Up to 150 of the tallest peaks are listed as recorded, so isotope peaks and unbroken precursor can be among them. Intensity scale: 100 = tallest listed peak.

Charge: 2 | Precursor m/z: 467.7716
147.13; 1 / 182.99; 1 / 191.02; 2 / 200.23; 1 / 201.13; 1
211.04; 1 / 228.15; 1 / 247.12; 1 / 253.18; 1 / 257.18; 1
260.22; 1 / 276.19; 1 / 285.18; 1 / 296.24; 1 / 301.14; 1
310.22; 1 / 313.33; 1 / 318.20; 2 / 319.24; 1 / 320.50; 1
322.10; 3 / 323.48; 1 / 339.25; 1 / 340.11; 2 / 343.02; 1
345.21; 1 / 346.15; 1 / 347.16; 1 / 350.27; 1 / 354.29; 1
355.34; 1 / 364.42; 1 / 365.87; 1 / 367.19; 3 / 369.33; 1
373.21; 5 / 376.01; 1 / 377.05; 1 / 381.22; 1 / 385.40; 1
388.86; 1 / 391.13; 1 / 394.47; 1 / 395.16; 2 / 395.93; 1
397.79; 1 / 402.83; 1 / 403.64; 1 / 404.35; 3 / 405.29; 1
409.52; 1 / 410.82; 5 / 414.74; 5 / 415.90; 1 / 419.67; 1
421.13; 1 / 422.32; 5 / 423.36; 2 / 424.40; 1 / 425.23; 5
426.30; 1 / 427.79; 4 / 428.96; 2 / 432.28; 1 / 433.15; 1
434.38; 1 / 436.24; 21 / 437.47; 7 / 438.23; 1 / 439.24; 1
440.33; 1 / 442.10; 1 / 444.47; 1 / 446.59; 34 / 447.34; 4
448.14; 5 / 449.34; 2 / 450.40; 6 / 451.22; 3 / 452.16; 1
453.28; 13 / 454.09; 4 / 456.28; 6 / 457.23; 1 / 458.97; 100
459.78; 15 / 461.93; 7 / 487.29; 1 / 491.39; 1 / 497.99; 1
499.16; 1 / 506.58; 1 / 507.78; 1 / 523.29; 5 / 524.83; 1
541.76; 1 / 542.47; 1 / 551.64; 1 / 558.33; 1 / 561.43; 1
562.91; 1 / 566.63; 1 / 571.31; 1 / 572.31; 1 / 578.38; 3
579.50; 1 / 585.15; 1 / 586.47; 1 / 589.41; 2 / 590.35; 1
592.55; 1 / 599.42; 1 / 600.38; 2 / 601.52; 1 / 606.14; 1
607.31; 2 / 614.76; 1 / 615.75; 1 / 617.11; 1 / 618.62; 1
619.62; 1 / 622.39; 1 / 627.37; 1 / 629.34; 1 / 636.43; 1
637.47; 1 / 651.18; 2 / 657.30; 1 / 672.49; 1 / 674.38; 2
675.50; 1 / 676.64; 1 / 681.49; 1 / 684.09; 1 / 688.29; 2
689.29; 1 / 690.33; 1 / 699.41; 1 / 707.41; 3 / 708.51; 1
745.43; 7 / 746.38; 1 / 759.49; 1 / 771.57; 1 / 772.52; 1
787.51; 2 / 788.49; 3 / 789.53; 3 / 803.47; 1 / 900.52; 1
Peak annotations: 318.20 (y2 +K[Carbamyl]K), 578.38 (y4 +LF), 707.41 (y5 +E), 453.28 (b4-NH3), 589.41 (a5), 458.97 (prec-H2O++), 454.09 (b4-NH3 isotope), 579.50 (y4 isotope), 708.51 (y5 isotope)
Rank 1: QVELFK[Carbamyl]K
Conf.: uncertain
Other contenders: QVELFKK[Carbamyl] (uncertain)
Organism: Bacillus subtilis

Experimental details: The sample material stems from Bacillus subtilis subsp. subtilis str. 168. Sample conditions: strain: 168 trp+; material: cells; extract: Lys-C digest; method: LTQ Orbitrap Elite, CID. The fragmentation method was CID. MS2 resolution: low (0.5 m/z tolerance).